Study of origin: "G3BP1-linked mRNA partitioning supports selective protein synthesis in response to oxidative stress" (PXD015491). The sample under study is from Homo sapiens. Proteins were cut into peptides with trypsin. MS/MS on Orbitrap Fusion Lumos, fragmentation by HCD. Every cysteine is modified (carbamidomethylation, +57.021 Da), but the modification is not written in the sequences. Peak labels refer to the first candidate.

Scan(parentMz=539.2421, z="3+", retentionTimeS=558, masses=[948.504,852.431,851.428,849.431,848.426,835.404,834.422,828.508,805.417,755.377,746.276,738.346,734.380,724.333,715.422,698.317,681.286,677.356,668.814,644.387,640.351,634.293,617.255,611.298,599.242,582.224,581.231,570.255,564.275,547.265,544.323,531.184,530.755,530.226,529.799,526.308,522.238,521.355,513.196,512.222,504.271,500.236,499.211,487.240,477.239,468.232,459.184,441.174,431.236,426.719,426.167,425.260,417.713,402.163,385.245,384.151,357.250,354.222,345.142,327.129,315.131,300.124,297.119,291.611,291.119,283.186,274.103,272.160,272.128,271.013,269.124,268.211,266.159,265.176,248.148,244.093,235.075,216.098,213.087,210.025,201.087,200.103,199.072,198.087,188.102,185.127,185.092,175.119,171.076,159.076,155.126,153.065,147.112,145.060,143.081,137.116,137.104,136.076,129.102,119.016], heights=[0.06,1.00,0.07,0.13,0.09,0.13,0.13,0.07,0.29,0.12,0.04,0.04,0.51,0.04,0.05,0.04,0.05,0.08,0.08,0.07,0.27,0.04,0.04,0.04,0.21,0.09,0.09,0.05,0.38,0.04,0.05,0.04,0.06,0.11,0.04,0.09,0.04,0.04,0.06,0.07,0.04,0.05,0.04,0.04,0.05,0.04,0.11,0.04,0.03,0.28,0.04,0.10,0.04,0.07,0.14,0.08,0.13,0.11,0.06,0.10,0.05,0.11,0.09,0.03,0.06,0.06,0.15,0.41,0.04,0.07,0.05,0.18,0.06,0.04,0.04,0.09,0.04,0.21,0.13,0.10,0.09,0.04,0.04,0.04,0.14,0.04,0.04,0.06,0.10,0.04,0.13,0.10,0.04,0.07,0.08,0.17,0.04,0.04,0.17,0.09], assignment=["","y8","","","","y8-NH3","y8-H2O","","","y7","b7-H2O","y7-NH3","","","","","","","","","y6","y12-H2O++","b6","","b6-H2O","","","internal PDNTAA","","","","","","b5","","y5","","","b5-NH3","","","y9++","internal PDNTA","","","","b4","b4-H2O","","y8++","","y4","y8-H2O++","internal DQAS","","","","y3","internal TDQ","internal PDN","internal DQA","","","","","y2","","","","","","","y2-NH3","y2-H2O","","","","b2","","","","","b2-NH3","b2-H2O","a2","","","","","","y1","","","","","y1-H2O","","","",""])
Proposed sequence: NTDQASM[Oxidation]PDNTAAQK[Label:13C(6)15N(2)] (99%)
Mods: oxidation on M7 and a heavy SILAC label on K15
Calculated monoisotopic mass: 1614.7035 Da
Matched intensity: 42%
Order not shown by the fragments: N1-T2, D3-Q4